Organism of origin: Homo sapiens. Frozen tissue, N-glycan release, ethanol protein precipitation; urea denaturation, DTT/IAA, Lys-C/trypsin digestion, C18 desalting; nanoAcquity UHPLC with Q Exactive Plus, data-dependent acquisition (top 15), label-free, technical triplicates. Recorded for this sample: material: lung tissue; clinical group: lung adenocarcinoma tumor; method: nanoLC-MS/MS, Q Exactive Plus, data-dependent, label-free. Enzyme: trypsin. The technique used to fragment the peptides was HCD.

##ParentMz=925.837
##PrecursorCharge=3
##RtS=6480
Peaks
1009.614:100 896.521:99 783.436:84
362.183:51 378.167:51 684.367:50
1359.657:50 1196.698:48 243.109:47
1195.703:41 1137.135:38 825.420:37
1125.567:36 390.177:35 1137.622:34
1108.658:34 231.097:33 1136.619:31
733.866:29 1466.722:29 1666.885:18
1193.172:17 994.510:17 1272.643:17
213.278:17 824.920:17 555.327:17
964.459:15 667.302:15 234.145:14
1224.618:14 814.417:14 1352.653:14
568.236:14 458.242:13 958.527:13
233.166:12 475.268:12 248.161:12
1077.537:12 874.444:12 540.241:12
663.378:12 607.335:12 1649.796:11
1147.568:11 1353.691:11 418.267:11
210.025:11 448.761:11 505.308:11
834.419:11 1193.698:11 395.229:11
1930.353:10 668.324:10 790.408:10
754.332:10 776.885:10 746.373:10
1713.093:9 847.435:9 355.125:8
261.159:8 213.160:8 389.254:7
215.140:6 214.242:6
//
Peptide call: AGNFIGWLHIDGANLSVLLVEHALSK at M+1 (highly likely, 90%)
PTMs: none
Calculated mass: 2773.4915 Da
Explained intensity: 61%
Cleavages seen: 17 of 25
Protein: Staphylococcal nuclease domain-containing protein 1 (SND1, Q7KZF4)
Residues: 604-629
Peak assignments: {"234.15": "y2", "418.27": "y4", "555.33": "y5", "684.37": "y6", "783.44": "y7", "896.52": "y8", "448.76": "y8++", "1009.61": "y9", "505.31": "y9++", "1108.66": "y10", "1195.70": "y11", "958.53": "y18++", "1136.62": "y21++", "1193.17": "y22++", "243.11": "b3", "390.18": "b4", "746.37": "b7", "1224.62": "b11", "1352.65": "b13", "1466.72": "b14", "733.87": "b14++", "790.41": "b15++", "668.32": "b13-NH3++", "1649.80": "b16-NH3", "824.92": "b16-H2O++", "825.42": "b16-NH3++", "874.44": "b17-H2O++", "362.18": "a4", "213.16": "internal VL", "233.17": "internal FI-CO", "261.16": "internal FI", "1196.70": "y11 isotope"}